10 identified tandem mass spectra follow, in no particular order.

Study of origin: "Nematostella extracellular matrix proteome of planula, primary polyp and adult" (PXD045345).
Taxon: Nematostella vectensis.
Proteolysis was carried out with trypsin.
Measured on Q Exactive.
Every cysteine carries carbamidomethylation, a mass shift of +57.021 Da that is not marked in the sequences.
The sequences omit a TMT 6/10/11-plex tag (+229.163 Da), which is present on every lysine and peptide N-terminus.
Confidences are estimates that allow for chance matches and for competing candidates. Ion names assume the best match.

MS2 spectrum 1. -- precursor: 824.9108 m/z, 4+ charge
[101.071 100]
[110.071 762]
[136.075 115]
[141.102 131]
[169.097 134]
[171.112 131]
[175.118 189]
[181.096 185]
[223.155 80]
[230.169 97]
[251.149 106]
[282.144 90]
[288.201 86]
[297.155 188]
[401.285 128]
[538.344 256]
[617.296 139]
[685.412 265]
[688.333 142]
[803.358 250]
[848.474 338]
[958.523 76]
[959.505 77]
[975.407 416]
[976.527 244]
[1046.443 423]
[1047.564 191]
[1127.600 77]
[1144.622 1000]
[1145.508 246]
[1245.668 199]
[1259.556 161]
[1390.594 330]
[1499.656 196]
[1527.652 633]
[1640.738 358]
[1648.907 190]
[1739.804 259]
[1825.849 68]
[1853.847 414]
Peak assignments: 175.118 = y1 +R, 288.201 = y2 +L, 401.285 = y3 +L, 538.344 = y4 +H, 685.412 = y5 +F, 848.474 = y6 +Y, 976.527 = y7 +Q, 1047.564 = y8 +A, 1144.622 = y9 +P, 1245.668 = y10 +T, 617.296 = b3 +EEE, 688.333 = b4 +A, 803.358 = b5 +D, 975.407 = b7 +GD, 1046.443 = b8 +A, 1145.508 = b9 +V, 1259.556 = b10 +N, 1390.594 = b11 +M, 1527.652 = b12 +H, 1640.738 = b13 +I, 1739.804 = b14 +V, 1853.847 = b15 +N, 959.505 = y7-NH3, 1127.600 = y9-NH3, 1499.656 = a12, 1825.849 = a15, 141.102 = int PA-CO, 169.097 = int PA, 171.112 = int AV, 223.155 = int HI-CO, 251.149 = int HI, 297.155 = int PAQ, 101.071 = immonium Q, 110.071 = immonium H, 136.075 = immonium Y, 230.169 = tag ion
Candidate: EEEADGDAVNMHIVNPTTPAQYFHLLR (0.99)
Calculated mass: 3295.6135 Da | Explained intensity: 94% | Bond coverage: 22 of 26 | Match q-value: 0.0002 | Protein: Transketolase-like pyrimidine-binding domain-containing protein (NEMVEDRAFT_v1g183837, A7RZQ9) | Position in protein: 181-207 | Protein's organism: Nematostella vectensis

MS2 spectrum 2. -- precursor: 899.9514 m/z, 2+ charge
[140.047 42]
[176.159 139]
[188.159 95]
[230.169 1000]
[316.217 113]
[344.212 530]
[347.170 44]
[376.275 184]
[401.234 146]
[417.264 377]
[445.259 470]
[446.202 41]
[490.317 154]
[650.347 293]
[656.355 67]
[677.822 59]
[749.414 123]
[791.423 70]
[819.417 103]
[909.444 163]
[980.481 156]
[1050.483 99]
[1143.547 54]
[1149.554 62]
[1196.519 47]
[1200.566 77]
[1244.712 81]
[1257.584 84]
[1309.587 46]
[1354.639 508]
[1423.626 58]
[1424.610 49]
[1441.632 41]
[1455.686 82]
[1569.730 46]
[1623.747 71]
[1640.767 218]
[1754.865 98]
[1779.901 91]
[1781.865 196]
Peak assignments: 376.275 = y1 +K, 490.317 = y2 +N, 650.347 = y3 +C, 749.414 = y4 +V, 909.444 = y5 +C, 980.481 = y6 +A, 1143.547 = y7 +Y, 1200.566 = y8 +G, 1257.584 = y9 +G, 1354.639 = y10 +P, 677.822 = y10²⁺, 1455.686 = y11 +T, 344.212 = b1 +N, 445.259 = b2 +T, 656.355 = b5 +PGG, 819.417 = b6 +Y, 1050.483 = b8 +AC, 1149.554 = b9 +V, 1309.587 = b10 +C, 1423.626 = b11 +N, 316.217 = a1, 417.264 = a2, 791.423 = a6, 446.202 = int PGGYA, 230.169 = tag ion
Candidate: NTPGGYACVCNK (0.99)
Calculated mass: 1797.8908 Da | Explained intensity: 78% | Bond coverage: 11 of 11 | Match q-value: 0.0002 | Protein: EGF-like domain-containing protein (NEMVEDRAFT_v1g208146, A7S7W0) | Position in protein: 320-331 | Protein's organism: Nematostella vectensis

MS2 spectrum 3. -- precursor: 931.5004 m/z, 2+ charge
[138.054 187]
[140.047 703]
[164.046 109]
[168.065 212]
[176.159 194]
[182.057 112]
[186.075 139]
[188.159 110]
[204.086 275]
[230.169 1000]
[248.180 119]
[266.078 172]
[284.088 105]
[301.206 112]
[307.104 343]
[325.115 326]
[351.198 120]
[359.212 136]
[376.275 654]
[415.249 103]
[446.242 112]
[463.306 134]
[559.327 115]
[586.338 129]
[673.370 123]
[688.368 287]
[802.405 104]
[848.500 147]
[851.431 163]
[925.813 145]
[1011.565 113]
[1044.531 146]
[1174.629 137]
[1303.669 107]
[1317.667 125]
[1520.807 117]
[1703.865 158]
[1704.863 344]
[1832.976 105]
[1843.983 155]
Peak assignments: 376.275 = y1 +K, 463.306 = y2 +S, 848.500 = y6, 1011.565 = y7 +Y, 1174.629 = y8 +Y, 1303.669 = y9 +E, 359.212 = b1 +E, 446.242 = b2 +S, 559.327 = b3 +I, 688.368 = b4 +E, 851.431 = b5 +Y, 230.169 = tag ion
Candidate: ESIEYYSGLQSK (0.99)
Calculated mass: 1860.9875 Da | Explained intensity: 38% | Bond coverage: 8 of 11 | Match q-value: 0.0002 | Protein: Constitutive coactivator of PPAR-gamma-like protein 1 homolog (NEMVEDRAFT_v1g240506, A7RT77) | Position in protein: 346-357 | Protein's organism: Nematostella vectensis

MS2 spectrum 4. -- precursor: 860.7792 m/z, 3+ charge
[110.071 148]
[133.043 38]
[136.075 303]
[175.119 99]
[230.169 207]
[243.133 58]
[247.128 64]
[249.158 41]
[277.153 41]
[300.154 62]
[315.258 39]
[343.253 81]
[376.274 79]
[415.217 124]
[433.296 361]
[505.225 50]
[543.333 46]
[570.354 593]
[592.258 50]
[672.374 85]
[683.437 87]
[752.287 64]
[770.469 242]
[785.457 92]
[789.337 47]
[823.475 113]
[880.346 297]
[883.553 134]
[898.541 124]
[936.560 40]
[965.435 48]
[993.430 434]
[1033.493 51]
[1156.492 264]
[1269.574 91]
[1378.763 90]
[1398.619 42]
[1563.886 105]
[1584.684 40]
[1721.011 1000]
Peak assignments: 376.274 = y1 +K, 433.296 = y2 +G, 570.354 = y3 +H, 683.437 = y4 +I, 770.469 = y5 +S, 883.553 = y6 +I, 505.225 = b2 +CD, 592.258 = b3 +S, 752.287 = b4 +C, 880.346 = b5 +Q, 993.430 = b6 +L, 1156.492 = b7 +Y, 1269.574 = b8 +L, 1398.619 = b9 +E, 1584.684 = b11 +GE, 965.435 = a6, 243.133 = int LE, 249.158 = int LY-CO, 277.153 = int LY, 300.154 = int LEG, 110.071 = immonium H, 133.043 = immonium C(cam), 136.075 = immonium Y, 230.169 = tag ion
Candidate: CDSCQLYLEGEIISIHGK (0.99)
Calculated mass: 2579.3129 Da | Explained intensity: 63% | Bond coverage: 15 of 17 | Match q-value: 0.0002 | Protein: LIM zinc-binding domain-containing protein (NEMVEDRAFT_v1g164443, A7RZ98) | Position in protein: 66-83 | Protein's organism: Nematostella vectensis

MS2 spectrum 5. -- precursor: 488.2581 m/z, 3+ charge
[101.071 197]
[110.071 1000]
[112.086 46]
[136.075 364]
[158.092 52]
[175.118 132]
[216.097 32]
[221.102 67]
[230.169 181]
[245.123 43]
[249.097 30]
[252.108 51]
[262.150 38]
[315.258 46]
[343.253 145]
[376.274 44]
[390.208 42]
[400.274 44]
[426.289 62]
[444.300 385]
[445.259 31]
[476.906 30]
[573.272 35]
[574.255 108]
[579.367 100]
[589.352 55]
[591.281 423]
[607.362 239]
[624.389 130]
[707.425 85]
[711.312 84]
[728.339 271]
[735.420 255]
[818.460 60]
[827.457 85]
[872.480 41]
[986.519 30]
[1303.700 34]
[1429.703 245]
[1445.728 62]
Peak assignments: 175.118 = y1 +R, 262.150 = y2 +S, 390.208 = y3 +Q, 591.281 = y5 +NS, 728.339 = y6 +H, 343.253 = b1 +L, 444.300 = b2 +T, 607.362 = b3 +Y, 735.420 = b4 +Q, 872.480 = b5 +H, 986.519 = b6 +N, 158.092 = y1-NH3, 245.123 = y2-NH3, 573.272 = y5-H2O, 574.255 = y5-NH3, 711.312 = y6-NH3, 426.289 = b2-H2O, 589.352 = b3-H2O, 315.258 = a1, 579.367 = a3, 707.425 = a4, 216.097 = int SQ, 252.108 = int HN, 101.071 = immonium Q, 110.071 = immonium H, 112.086 = immonium R-NH3, 136.075 = immonium Y, 230.169 = tag ion
Candidate: LTYQHNSQSR (0.99)
Calculated mass: 1461.7527 Da | Explained intensity: 84% | Bond coverage: 9 of 9 | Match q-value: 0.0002 | Protein: Cadherin domain-containing protein (NEMVEDRAFT_v1g207897, A7S788) | Position in protein: 821-830 | Protein's organism: Nematostella vectensis

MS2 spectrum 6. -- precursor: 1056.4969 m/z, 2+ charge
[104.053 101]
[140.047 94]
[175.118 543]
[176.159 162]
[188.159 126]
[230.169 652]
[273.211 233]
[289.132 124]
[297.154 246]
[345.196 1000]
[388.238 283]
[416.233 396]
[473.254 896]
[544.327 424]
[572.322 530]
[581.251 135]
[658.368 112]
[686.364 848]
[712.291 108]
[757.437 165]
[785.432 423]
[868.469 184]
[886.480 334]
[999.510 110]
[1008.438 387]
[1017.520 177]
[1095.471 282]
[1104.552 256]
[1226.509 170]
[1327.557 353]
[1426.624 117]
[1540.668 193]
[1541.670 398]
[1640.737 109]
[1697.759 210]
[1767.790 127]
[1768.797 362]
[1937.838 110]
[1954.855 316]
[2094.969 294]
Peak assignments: 175.118 = y1 +R, 581.251 = y5, 712.291 = y6 +M, 1008.438 = y9 +PAQ, 1095.471 = y10 +S, 1226.509 = y11 +M, 1327.557 = y12 +T, 1426.624 = y13 +V, 1540.668 = y14 +N, 1767.790 = y17 +AGV, 345.196 = b1 +D, 416.233 = b2 +A, 473.254 = b3 +G, 572.322 = b4 +V, 686.364 = b5 +N, 785.432 = b6 +V, 886.480 = b7 +T, 1017.520 = b8 +M, 1104.552 = b9 +S, 289.132 = y2-NH3, 868.469 = b7-H2O, 999.510 = b8-H2O, 388.238 = a2, 544.327 = a4, 658.368 = a5, 757.437 = a6, 297.154 = int PAQ, 104.053 = immonium M, 230.169 = tag ion
Candidate: DAGVNVTMSPAQMGSMMR (0.99)
Calculated mass: 2110.9835 Da | Explained intensity: 80% | Bond coverage: 12 of 17 | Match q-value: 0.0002 | Protein: Succinate--CoA ligase [ADP/GDP-forming] subunit alpha, mitochondrial (NEMVEDRAFT_v1g246109, A7SLY9) | Position in protein: 300-317 | Protein's organism: Nematostella vectensis

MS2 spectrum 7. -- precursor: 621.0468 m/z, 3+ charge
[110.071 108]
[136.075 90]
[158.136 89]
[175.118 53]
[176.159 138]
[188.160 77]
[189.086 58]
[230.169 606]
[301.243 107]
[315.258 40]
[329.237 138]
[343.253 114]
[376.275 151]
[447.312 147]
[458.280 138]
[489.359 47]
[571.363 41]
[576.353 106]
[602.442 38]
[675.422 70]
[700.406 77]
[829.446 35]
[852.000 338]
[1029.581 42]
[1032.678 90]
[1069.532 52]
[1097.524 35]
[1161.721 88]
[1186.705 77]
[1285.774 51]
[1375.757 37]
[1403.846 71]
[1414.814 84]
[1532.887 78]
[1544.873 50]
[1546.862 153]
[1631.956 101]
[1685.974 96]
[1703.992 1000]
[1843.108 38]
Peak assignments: 376.275 = y1 +K, 447.312 = y2 +A, 576.353 = y3 +E, 675.422 = y4 +V, 1032.678 = y5 +K, 1161.721 = y6 +E, 1403.846 = y8 +LE, 1532.887 = y9 +E, 329.237 = b1 +V, 458.280 = b2 +E, 571.363 = b3 +L, 700.406 = b4 +E, 829.446 = b5 +E, 1186.705 = b6 +K, 1285.774 = b7 +V, 1414.814 = b8 +E, 301.243 = a1, 230.169 = tag ion
Candidate: VELEEKVEAK (0.99)
Calculated mass: 1860.1177 Da | Explained intensity: 44% | Bond coverage: 9 of 9 | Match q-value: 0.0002 | Protein: ADF-H domain-containing protein (NEMVEDRAFT_v1g236760, A7RYS8) | Position in protein: 47-56 | Protein's organism: Nematostella vectensis

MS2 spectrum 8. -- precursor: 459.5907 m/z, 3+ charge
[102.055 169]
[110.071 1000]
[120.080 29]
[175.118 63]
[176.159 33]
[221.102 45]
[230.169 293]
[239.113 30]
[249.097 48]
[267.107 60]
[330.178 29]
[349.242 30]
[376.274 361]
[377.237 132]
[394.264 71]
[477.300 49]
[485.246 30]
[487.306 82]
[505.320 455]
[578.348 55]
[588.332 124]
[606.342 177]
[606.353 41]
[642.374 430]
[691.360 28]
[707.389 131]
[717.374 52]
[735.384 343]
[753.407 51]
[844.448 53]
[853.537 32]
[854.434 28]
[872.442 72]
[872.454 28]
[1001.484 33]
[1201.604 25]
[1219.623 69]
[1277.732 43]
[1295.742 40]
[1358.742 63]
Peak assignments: 376.274 = y1 +K, 505.320 = y2 +E, 642.374 = y3 +H, 377.237 = b1 +F, 606.342 = b3 +QT, 735.384 = b4 +E, 872.442 = b5 +H, 1001.484 = b6 +E, 487.306 = y2-H2O, 753.407 = y4-H2O, 588.332 = b3-H2O, 717.374 = b4-H2O, 854.434 = b5-H2O, 349.242 = a1, 477.300 = a2, 578.348 = a3, 707.389 = a4, 844.448 = a5, 239.113 = int EH-CO, 249.097 = int EH-H2O, 267.107 = int EH, 102.055 = immonium E, 110.071 = immonium H, 120.080 = immonium F, 230.169 = tag ion
Candidate: FQTEHEK (0.99)
Calculated mass: 1375.7502 Da | Explained intensity: 87% | Bond coverage: 5 of 6 | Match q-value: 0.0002 | Protein: Uncharacterized protein (NEMVEDRAFT_v1g238216, A7RH34) | Position in protein: 59-65 | Protein's organism: Nematostella vectensis

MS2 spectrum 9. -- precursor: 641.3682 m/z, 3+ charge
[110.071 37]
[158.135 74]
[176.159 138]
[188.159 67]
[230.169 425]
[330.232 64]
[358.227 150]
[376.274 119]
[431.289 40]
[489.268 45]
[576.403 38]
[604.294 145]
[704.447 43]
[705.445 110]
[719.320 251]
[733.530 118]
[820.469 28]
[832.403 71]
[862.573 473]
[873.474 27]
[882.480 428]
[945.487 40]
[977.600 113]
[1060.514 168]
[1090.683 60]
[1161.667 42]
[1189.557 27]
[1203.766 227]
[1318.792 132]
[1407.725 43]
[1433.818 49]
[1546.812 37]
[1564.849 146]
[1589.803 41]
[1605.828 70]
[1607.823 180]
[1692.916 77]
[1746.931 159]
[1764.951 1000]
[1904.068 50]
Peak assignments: 376.274 = y1 +K, 733.530 = y2 +K, 862.573 = y3 +E, 977.600 = y4 +D, 1090.683 = y5 +L, 1203.766 = y6 +L, 1318.792 = y7 +D, 1433.818 = y8 +D, 1564.849 = y9 +M, 358.227 = b1 +Q, 489.268 = b2 +M, 604.294 = b3 +D, 719.320 = b4 +D, 832.403 = b5 +L, 945.487 = b6 +L, 1060.514 = b7 +D, 1189.557 = b8 +E, 1546.812 = b9 +K, 330.232 = a1, 230.169 = tag ion
Candidate: QMDDLLDEKK (0.99)
Calculated mass: 1921.0799 Da | Explained intensity: 52% | Bond coverage: 9 of 9 | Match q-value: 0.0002 | Protein: Uncharacterized protein (NEMVEDRAFT_v1g134994, A7SW91) | Position in protein: 96-105 | Protein's organism: Nematostella vectensis

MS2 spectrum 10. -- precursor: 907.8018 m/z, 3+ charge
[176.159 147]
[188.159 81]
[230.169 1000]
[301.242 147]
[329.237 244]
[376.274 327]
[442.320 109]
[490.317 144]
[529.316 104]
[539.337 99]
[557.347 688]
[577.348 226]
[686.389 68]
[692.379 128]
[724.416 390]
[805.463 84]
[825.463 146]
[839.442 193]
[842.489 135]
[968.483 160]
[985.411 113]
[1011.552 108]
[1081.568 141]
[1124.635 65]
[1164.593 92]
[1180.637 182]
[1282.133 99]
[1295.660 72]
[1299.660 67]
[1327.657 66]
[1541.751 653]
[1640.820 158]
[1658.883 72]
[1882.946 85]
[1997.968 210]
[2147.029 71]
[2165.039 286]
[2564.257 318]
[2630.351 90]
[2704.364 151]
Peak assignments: 376.274 = y1 +K, 490.317 = y2 +N, 577.348 = y3 +S, 724.416 = y4 +F, 839.442 = y5 +D, 968.483 = y6 +E, 1081.568 = y7 +L, 1180.637 = y8 +V, 1295.660 = y9 +D, 2165.039 = y16, 329.237 = b1 +V, 442.320 = b2 +L, 557.347 = b3 +D, 686.389 = b4 +E, 842.489 = b5 +R, 1327.657 = b9, 1541.751 = b11 +VD, 1640.820 = b12 +V, 1882.946 = b14 +LE, 1997.968 = b15 +D, 2147.029 = y16-H2O, 539.337 = b3-H2O, 825.463 = b5-NH3, 301.242 = a1, 1299.660 = a9, 230.169 = tag ion
Candidate: VLDERPNNCVDVLEDFSNK (0.99)
Calculated mass: 2720.3845 Da | Explained intensity: 79% | Bond coverage: 15 of 18 | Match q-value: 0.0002 | Protein: Uncharacterized protein (NEMVEDRAFT_v1g239375, A7RMI3) | Position in protein: 38-56 | Protein's organism: Nematostella vectensis